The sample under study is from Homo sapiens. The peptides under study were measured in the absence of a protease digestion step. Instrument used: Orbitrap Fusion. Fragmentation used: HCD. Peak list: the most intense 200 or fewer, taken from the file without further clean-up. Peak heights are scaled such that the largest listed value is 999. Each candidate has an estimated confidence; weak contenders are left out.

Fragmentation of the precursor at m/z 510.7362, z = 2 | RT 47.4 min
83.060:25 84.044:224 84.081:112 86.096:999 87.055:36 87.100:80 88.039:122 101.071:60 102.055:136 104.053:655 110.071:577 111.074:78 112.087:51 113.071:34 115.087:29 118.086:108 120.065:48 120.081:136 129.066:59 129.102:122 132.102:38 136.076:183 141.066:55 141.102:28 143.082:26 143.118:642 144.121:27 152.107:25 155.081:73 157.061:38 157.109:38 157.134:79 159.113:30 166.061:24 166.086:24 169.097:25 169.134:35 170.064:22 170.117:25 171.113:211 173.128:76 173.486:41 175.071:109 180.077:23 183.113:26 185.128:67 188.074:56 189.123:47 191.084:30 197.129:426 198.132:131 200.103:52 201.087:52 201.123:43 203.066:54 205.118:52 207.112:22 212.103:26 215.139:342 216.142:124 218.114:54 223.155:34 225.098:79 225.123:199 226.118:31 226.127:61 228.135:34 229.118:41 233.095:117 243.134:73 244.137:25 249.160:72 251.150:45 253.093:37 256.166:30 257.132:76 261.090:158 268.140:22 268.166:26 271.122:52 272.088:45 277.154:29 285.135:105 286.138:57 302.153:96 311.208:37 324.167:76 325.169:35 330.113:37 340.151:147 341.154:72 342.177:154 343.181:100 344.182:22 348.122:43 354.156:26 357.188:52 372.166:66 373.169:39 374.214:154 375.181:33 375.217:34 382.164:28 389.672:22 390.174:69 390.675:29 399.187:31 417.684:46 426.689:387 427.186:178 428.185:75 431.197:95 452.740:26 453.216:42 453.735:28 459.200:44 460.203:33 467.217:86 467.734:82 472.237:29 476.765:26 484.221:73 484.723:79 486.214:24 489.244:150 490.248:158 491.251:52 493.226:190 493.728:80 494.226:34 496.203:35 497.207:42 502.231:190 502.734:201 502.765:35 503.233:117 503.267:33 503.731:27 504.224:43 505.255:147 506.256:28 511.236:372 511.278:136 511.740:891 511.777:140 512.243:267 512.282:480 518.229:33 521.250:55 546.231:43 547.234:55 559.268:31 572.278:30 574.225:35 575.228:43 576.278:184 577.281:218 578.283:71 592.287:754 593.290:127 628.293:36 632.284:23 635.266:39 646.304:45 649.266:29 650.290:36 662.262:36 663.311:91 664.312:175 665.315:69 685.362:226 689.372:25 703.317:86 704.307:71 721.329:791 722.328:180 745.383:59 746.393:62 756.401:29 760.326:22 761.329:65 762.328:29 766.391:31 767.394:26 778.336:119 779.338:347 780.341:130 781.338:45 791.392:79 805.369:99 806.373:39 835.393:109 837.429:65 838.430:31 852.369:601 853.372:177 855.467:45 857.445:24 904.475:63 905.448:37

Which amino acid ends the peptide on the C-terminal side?
V = valine.

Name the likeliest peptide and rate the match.
* ELDSSFHSV - secure, 99%

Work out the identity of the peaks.
Imm-E-H2O 84.04, Imm-L/I 86.10, Imm-L/I M+1 87.10, Imm-D 88.04, a1 102.06, Imm-H 110.07, Imm-H M+1 111.07, y1 118.09, Imm-F 120.08, y2 205.12, a2 215.14, a2 M+1 216.14, b2-H2O 225.12, b2-H2O M+1 226.13, b2 243.13, b2 M+1 244.14, y3-H2O 324.17, y3-H2O M+1 325.17, b3-H2O 340.15, b3-H2O M+1 341.15, y3 342.18, int. SFH-H2O 354.16, int. SFH 372.17, y7^2 389.67, int. SSFH 459.20, y4 489.24, y5 576.28, y6 663.31, y7-H2O 760.33, y7 778.34

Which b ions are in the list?
b2.

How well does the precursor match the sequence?
Error +1.8 ppm vs. calculated m/z 510.7353.

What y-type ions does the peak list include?
y1, y2, y3, y4, y5, y6 and y7.

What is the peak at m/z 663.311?
m/z 663.311 is labelled y6, which refers to the last 6 residues (SSFHSV), charge 1+.